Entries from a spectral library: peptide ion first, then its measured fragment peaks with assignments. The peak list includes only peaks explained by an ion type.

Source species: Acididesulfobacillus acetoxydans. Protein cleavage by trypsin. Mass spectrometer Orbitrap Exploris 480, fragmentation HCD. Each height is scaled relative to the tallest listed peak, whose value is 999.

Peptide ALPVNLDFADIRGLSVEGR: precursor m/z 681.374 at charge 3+
[120.082,425] (F immonium)
[157.135,427] (a2)
[175.120,334] (y1)
[185.130,240] (b2)
[493.795,623] (y9++)
[620.001,442] (y17+++)
[717.875,366] (y13++)
[774.422,256] (y14++)
[831.440,999] (y15++)
[870.487,223] (b8)
[880.981,261] (y16++)
[881.488,470] (y16++ isotope)
[929.502,425] (y17++)
[969.553,181] (y9-NH3)
Assignment confidence: 0.98

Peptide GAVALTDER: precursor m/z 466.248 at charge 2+
[101.071,309] (a2)
[129.067,111] (b2)
[175.120,201] (y1)
[228.136,363] (b3)
[299.174,91] (b4)
[304.163,438] (y2)
[520.238,348] (y4)
[633.323,674] (y5)
[686.347,147] (y6-H2O)
[704.362,999] (y6)
[803.426,124] (y7)
Assignment confidence: 0.99

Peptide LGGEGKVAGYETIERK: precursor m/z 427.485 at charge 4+
[102.056,440] (E immonium)
[112.087,116] (R-NH3 immonium)
[129.103,999] (y1-H2O)
[136.076,689] (Y immonium)
[143.118,113] (a2)
[147.114,127] (y1)
[171.113,122] (b2)
[323.698,165] (y5++)
[432.259,121] (y3)
[531.275,116] (b11++)
[531.947,165] (y15+++)
[532.280,242] (y15+++ isotope)
[545.339,203] (y4)
[646.394,497] (y5)
[675.877,188] (y12++)
[757.423,159] (y6-H2O)
[775.423,192] (y6)
Assignment confidence: 0.99

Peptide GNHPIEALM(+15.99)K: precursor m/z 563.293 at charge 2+
[110.072,962] (H immonium)
[129.103,443] (y1-H2O)
[147.114,226] (y1)
[230.150,135] (y2-CH4SO)
[281.131,499] (a3)
[291.121,611] (b3-H2O)
[292.103,173] (b3-NH3)
[294.151,190] (y2)
[309.130,469] (b3)
[409.228,221] (y7++)
[411.225,145] (int PIEA)
[445.761,170] (y8-CH4SO++)
[477.761,242] (y8++)
[478.265,250] (y4)
[531.297,253] (p-CH4SO++)
[554.785,185] (p-NH3++)
[607.321,199] (y5)
[719.352,240] (b7)
[753.453,764] (y7-CH4SO)
[817.453,999] (y7)
[832.442,184] (b8)
Assignment confidence: 0.99